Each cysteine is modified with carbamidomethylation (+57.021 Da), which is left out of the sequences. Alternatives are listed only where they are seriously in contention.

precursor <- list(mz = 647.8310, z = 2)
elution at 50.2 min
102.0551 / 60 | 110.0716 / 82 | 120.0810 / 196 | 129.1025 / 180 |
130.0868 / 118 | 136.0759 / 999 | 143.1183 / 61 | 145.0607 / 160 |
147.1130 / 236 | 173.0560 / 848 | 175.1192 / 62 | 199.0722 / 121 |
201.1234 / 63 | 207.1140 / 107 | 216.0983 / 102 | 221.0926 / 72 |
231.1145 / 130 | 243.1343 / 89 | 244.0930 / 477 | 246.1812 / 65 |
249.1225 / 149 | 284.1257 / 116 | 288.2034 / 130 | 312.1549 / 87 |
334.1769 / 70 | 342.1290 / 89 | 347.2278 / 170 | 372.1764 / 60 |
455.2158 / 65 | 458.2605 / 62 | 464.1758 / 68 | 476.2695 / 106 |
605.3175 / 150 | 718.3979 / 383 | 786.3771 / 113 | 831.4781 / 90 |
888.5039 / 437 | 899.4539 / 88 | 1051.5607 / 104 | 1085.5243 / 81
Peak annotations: y1 = 147.1130, y2 = 246.1812, y3 = 347.2278, y4 = 476.2695, y5 = 605.3175, y6 = 718.3979, y7 = 831.4781, y8 = 888.5039, y9 = 1051.5607, b2 = 173.0560, b3 = 244.0930, b5 = 464.1758, y1-18 = 129.1025, y1-17 = 130.0868, y4-18 = 458.2605, a2 = 145.0607, a3 = 216.0983, TV internal = 201.1234, YG internal = 221.0926, IE internal = 243.1343, YGI internal = 334.1769, IEE internal = 372.1764, imm(E) = 102.0551, imm(Y) = 136.0759
Peptide call: DGAYGIIEETVK (prob. 0.99)
Molecular formula: C57H91N13O21
Calculated mass: 1293.6452 Da
Error: +1.7 ppm
Bond coverage: 10 of 11
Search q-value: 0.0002
Observed mass: 1293.647 Da
Order not shown by the fragments: D1-G2

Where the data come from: Sample conditions: organism: Treponema pedis; material: cell pellet. The digest was prepared with trypsin. Spectrometer: Q Exactive.